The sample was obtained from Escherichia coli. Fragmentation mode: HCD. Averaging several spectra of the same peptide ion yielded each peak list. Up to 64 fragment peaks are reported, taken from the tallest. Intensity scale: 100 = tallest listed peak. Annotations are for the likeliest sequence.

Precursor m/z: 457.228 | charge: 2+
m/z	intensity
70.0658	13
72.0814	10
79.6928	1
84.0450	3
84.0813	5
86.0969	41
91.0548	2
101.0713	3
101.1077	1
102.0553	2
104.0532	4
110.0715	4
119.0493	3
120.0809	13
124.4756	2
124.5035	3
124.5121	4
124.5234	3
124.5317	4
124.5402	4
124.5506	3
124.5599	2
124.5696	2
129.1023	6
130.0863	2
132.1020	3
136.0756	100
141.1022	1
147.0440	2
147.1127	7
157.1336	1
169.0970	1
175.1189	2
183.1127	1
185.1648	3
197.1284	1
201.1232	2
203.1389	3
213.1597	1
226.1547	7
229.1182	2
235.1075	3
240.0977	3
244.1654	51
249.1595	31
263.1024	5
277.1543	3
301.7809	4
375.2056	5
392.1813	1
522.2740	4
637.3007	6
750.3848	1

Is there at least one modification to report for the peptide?
No modification to report.

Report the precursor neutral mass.
In daltons, 912.441, from (m/z − 1.00728) × 2.

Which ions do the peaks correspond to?
| m/z | ion |
|---|---|
| 147.11 | y1+ |
| 244.17 | y2+ |
| 375.21 | y3+ |
| 522.27 | y4+ |
| 637.30 | y5+ |
| 750.38 | y6+ |
| 277.15 | b2+ |
| 392.18 | b3+ |
| 129.10 | y1-H2O+ |
| 130.09 | y1-NH3+ |
| 226.15 | y2-H2O+ |
| 249.16 | a2+ |
| 201.12 | int(LD-CO) |
| 229.12 | int(LD) |
| 235.11 | int(DF-CO) |
| 263.10 | int(DF) |
| 70.07 | P immonium |
| 84.08 | K-NH3 immonium |
| 86.10 | L/I immonium |
| 101.11 | K immonium |
| 104.05 | M immonium |
| 120.08 | F immonium |
| 136.08 | Y immonium |

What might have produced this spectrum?
YLDFMPK
How sure: almost certain
Other contenders: nothing close

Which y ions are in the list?
y1, y2, y3, y4, y5 and y6.